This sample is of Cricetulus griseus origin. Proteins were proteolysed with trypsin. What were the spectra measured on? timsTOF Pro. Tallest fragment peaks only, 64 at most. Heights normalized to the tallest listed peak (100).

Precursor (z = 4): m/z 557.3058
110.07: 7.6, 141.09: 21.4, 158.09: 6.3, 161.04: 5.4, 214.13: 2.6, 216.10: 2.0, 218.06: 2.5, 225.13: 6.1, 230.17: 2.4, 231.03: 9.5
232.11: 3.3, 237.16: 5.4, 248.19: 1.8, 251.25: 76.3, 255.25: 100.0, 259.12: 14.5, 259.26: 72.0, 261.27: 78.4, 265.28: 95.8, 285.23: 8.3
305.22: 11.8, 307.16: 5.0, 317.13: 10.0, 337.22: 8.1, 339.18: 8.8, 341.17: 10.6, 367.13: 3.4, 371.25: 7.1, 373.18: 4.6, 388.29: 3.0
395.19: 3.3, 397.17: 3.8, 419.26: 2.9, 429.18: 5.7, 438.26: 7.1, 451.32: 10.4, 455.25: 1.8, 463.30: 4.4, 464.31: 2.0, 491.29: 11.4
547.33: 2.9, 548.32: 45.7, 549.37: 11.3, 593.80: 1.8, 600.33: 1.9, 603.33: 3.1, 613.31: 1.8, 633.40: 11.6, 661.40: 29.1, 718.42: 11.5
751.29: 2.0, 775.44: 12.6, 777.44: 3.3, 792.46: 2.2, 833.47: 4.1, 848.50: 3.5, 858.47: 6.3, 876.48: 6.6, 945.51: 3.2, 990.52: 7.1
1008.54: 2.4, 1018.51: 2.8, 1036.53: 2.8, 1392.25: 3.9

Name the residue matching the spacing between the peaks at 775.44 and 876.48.
The spacing comes out at 101.04. That corresponds to threonine (T), residue mass 101.05.

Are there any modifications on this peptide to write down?
Yes, the peptide has a TMTpro tag on the N-terminus, carbamidomethylation on C7, carbamidomethylation on C12 and a TMTpro tag on K15.

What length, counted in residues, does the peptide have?
It contains 15 residues.

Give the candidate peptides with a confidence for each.
(tmtpro)-WGLGGTC(cam)VNVGC(cam)IPK(tmtpro) - firm

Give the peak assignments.
mz,ion
305.22,whole tag
451.32,y(1)
463.30,a(1)
491.29,b(1)
548.32,b(2)
633.40,a(3)
661.40,b(3)
718.42,b(4)
775.44,b(5)
848.50,a(6)
858.47,b(6)-H2O
876.48,b(6)
1018.51,b(7)-H2O
1036.53,b(7)

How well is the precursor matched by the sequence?
Theory gives m/z 557.3059; the error is then -0.2 ppm.

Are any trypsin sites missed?
No.

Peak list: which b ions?
b1, b2, b3, b4, b5, b6 and b7.